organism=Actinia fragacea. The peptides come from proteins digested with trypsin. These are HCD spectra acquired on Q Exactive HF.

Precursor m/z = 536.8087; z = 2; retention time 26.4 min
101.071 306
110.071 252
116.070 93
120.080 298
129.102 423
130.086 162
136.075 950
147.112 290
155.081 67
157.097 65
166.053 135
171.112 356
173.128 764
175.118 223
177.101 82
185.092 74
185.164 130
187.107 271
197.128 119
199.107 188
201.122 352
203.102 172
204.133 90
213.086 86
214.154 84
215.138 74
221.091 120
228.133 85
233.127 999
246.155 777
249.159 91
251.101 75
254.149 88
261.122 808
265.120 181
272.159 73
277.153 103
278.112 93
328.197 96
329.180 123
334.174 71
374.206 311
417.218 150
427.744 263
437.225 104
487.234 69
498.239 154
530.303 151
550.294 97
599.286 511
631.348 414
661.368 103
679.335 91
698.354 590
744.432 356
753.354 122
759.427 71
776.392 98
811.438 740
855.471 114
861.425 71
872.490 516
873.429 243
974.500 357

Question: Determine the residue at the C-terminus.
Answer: R, that is, arginine.

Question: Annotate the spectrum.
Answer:
y1+: 175.12
y3+: 417.22
y4+: 530.30
y5+: 631.35
y6+: 744.43
y7+: 872.49
b2+: 201.12
b3+: 329.18
y7-NH3+: 855.47
y7-H2O++: 427.74
a2+: 173.13
imm. Q: 101.07

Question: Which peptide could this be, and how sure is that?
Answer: TVQLTIQNR, 99%

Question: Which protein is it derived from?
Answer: Large ribosomal subunit protein uL11 (LOC116308597, A0A6P8J5F6, Actinia tenebrosa), residues 59 to 67.

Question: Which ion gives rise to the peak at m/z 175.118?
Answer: The identity of the m/z 175.118 peak is y1+: the last residue (R), charge 1+.

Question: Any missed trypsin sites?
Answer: Missed sites: 0.

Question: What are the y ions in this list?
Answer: y1, y3, y4, y5, y6 and y7.